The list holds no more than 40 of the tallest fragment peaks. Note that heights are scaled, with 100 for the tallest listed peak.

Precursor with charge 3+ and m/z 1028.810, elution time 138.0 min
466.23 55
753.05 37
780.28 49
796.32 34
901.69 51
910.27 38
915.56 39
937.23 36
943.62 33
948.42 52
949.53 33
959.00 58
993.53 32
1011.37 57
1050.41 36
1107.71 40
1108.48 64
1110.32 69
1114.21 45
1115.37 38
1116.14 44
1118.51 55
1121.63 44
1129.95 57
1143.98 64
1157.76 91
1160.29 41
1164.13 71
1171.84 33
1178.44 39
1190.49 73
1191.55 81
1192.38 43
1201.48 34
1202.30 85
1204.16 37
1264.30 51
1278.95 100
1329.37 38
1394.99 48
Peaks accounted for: 910.27: b9, 943.62: y10, 948.42: b20(2+), 1190.49: y12, 1201.48: b25(2+), 1394.99: b29(2+)
Sequences that fit:
1. QSALTQPPSASGSPGQSVTISC[+57.0215]TGTSSDVGGY: low
Precursor neutral mass: 3083.408 Da

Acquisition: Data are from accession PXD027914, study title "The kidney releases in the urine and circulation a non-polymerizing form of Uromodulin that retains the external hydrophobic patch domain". The sample is from Homo sapiens. Sample conditions: method: Orbitrap Fusion Lumos, chymotrypsin digest, CID. The peptides result from digestion with chymotrypsin. Tandem mass spectra were obtained by CID. The fragment scans are low resolution (about ±0.5 m/z).